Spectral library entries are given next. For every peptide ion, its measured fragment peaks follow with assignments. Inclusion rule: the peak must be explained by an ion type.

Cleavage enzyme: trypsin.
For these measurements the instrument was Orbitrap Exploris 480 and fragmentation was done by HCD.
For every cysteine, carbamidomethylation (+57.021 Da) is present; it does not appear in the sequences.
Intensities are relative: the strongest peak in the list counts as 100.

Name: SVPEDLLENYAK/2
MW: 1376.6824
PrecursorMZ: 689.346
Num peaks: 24
102.05 4 immonium E
129.10 16 y1-18
130.09 6 y1-17
136.08 17 immonium Y
147.11 16 y1
159.11 36 a2
169.10 5 b2-18
187.11 9 b2
200.14 5 y2-18
201.12 5 y2-17
218.15 11 y2
342.13 14 int(PED)
455.21 8 int(PEDL)
495.26 7 y4
568.30 4 int(PEDLL)
587.29 6 y10-18^2+
596.30 100 y10^2+
624.30 12 y5
680.35 3 prec-18^2+
737.38 16 y6
850.46 9 y7
965.49 34 y8
1094.54 22 y9
1191.59 31 y10
Confidence: 0.99

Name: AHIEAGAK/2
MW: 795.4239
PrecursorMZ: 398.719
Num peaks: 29
110.07 16 immonium H
129.10 26 y1-18
130.09 16 y1-17
147.11 24 y1
181.11 30 a2
209.10 100 b2
218.15 6 y2
223.16 5 int(HI-28)
243.13 3 int(IE)
251.15 4 int(HI)
275.17 8 y3
304.18 1 b3-18
322.19 14 b3
329.15 3 int(EAGA)
346.21 19 y4
354.20 2 y7-18^2+
362.18 2 int(HIE-18)
363.20 85 y7^2+
371.19 3 int(IEAG)
380.19 1 int(HIE)
451.23 4 b4
457.24 6 y5-18
475.25 24 y5
551.29 3 a6
570.32 1 y6-18
579.29 13 b6
588.34 91 y6
650.33 6 b7
725.39 4 y7
Confidence: 0.99

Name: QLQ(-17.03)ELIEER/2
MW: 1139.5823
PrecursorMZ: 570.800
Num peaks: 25
101.07 60 a1
102.05 10 immonium E
158.09 8 y1-17
175.12 38 y1
199.18 16 int(LI-28)
213.09 6 int(Q(-17.03)E-28)
215.14 8 int(EL-28)
225.12 21 b2-17
227.18 9 int(LI)
241.08 26 int(Q(-17.03)E)
242.15 12 b2
243.13 7 int(EL)
304.16 41 y2
325.19 16 a3
353.18 80 b3
415.19 8 y3-18
433.20 88 y3
454.23 6 a4
482.22 70 b4
546.29 100 y4
595.31 11 b5
659.37 85 y5
770.41 21 y6-18
788.41 77 y6
881.43 8 y7-18
Confidence: 0.90

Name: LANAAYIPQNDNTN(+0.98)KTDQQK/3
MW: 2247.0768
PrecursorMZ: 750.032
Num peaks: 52
129.10 4 y1-18
136.08 5 immonium Y
147.11 3 y1
157.13 10 a2
158.09 4 int(AN-28)
185.13 11 b2
186.09 9 int(AN)
211.14 2 int(IP)
226.12 5 int(PQ)
229.13 2 int(QQ-28)
235.11 5 int(AY)
257.12 12 int(QQ)
275.17 2 y2
299.17 13 b3
306.14 5 int(AAY)
328.16 4 int(ANAA)
340.16 2 int(PQN)
342.21 3 a4
370.21 8 b4
385.22 2 y3-18
386.20 2 y3-17
403.23 4 y3
413.25 2 a5
420.19 6 int(NAAY)
424.22 3 b5-17
441.24 5 b5
455.19 4 int(PQND)
518.26 2 y4
587.28 5 b6-17
604.31 4 b6
619.30 4 y5
653.79 2 y11^2+
700.37 2 b7-17
709.32 2 y12-17^2+
747.40 5 y6
757.35 9 y13-18^2+
757.84 15 y13-17^2+
766.35 100 y13^2+
813.89 2 y14-18^2+
814.38 2 y14-17^2+
822.89 17 y14^2+
862.43 4 y7
904.43 9 y15^2+
939.95 8 y16^2+
963.48 2 y8
975.46 4 y17^2+
1032.48 3 y18^2+
1077.51 4 y9
1192.55 2 y10
1306.59 5 y11
1514.68 2 y13-17
1531.70 17 y13
Confidence: 0.99